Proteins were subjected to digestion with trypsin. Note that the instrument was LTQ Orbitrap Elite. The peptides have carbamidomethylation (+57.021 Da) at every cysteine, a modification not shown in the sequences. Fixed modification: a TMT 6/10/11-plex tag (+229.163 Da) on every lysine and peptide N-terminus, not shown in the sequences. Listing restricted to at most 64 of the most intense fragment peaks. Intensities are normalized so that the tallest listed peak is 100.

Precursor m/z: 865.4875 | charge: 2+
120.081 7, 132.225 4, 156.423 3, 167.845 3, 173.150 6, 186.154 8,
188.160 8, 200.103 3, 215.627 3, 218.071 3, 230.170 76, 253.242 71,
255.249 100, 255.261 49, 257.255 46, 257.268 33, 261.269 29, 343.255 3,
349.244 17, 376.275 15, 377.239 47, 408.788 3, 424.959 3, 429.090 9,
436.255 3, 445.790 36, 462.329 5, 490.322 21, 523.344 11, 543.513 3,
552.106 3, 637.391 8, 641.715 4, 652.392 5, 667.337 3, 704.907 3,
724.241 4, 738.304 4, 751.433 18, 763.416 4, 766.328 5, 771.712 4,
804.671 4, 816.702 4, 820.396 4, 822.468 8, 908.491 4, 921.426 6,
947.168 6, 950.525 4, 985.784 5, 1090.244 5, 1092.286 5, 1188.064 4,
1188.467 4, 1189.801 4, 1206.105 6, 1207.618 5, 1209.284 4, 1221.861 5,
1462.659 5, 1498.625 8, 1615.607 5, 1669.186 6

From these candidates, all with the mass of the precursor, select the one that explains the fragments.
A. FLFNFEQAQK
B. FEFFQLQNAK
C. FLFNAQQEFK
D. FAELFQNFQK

FLFNAQQEFK (C). Matched b and y ions stand at 5 for A, 2 for B, 10 for C and 2 for D.

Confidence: 99%
Assigned peaks:
| m/z | ion |
|---|---|
| 376.275 | y1 |
| 523.344 | y2 |
| 652.392 | y3 |
| 377.239 | b1 |
| 490.322 | b2 |
| 637.391 | b3 |
| 751.433 | b4 |
| 822.468 | b5 |
| 950.525 | b6 |
| 1207.618 | b8 |
| 763.416 | y4-NH3 |
| 349.244 | a1 |
| 462.329 | a2 |
| 120.081 | imm. F |
| 230.170 | cleaved tag |